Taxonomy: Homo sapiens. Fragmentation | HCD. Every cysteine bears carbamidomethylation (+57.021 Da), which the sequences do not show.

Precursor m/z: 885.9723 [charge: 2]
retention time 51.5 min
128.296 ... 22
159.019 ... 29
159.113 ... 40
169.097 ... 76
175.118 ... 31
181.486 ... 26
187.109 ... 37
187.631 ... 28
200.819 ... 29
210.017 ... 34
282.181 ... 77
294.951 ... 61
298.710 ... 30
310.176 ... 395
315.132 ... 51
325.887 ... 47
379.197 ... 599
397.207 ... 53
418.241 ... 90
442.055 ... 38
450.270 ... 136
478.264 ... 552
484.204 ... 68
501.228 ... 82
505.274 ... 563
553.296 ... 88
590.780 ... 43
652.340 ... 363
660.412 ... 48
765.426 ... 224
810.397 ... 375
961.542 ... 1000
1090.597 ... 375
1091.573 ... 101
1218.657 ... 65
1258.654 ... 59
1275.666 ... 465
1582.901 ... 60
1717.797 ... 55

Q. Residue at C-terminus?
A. Arginine (R)

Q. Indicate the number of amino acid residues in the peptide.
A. Length: 17 residues.

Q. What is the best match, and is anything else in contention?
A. (pyro)-QVVSVGQEPVLFSGSVR (prob. 99%)

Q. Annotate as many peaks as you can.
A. 159.113 internal-VS-28, 169.097 internal-VS-18, 175.118 y1, 187.109 internal-VS, 282.181 a3, 310.176 b3, 315.132 internal-GQE, 379.197 b4-18, 397.207 b4, 418.241 y4, 478.264 b5-18, 505.274 y5, 553.296 b6, 652.340 y6, 765.426 y7, 810.397 b8, 961.542 y9, 1090.597 y10, 1218.657 y11, 1258.654 y12-17, 1275.666 y12

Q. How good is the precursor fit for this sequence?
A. That is an error of -0.6 ppm, since the calculated m/z is 885.9729.

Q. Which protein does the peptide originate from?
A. Antigen peptide transporter 2 (TAP2, Q03519), residues 545 to 561.